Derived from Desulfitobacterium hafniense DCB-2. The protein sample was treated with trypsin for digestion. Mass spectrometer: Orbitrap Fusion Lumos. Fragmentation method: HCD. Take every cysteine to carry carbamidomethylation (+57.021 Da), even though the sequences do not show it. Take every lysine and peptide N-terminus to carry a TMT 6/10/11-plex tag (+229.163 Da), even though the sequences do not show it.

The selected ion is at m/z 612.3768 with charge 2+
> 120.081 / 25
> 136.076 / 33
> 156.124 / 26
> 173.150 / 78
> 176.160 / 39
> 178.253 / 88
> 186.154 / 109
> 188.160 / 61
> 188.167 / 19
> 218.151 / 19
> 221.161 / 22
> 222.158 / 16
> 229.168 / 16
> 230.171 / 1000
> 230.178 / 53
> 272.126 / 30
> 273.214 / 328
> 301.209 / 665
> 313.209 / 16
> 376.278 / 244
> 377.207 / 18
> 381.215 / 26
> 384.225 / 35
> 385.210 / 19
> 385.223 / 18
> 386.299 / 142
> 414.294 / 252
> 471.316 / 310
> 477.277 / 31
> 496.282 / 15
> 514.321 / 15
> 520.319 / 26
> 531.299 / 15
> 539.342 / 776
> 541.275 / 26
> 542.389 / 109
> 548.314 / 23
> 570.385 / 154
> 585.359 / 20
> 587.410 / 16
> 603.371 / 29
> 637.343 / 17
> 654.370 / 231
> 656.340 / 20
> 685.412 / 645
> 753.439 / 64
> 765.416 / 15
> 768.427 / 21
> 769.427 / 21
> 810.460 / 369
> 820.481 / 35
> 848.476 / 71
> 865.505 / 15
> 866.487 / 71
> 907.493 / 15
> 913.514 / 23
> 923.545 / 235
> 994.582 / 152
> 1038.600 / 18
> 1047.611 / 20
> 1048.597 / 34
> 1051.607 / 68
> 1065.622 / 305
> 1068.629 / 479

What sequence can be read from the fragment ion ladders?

Precursor m/z = 612.3768, charge = 2+, neutral mass = 1222.739 Da.

y series | from C-terminus | start H2O + H+ (19.018):
y1 376.278: +357.260 = K(+229.16)
y2 539.342: +163.064 = Y
y3 654.370: +115.028 = D
y4 753.439: +99.069 = V
y5 810.460: +57.021 = G
y6 923.545: +113.085 = L/I
End of the y ladder to MH+: 300.20 = A with the terminal +229.16

b series read N-terminus first; origin at a proton (1.007):
b1 301.209: +300.202 = A with the terminal +229.16
b2 414.294: +113.085 = L/I
b3 471.316: +57.022 = G
b4 570.385: +99.069 = V
b5 685.412: +115.027 = D
b6 848.476: +163.064 = Y
Delta mass, final b ion to full peptide (MH+ minus water): 357.26 = K(+229.16)

The matching sequence is AIGVDYK, which has a calculated mass of 1222.733 Da. Caveat: nothing in these steps tells L from I.

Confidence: 99%
Fragment assignments:
y(1): 376.278
y(2): 539.342
y(3): 654.370
y(4): 753.439
y(5): 810.460
y(6): 923.545
b(1): 301.209
b(2): 414.294
b(3): 471.316
b(4): 570.385
b(5): 685.412
b(6): 848.476
y(3)-NH3: 637.343
a(1): 273.214
a(2): 386.299
a(4): 542.389
a(6): 820.481
prec-H2O++: 603.371
internal-GVD: 272.126
internal-IGVD: 385.210
immonium Y: 136.076
tag ion: 230.171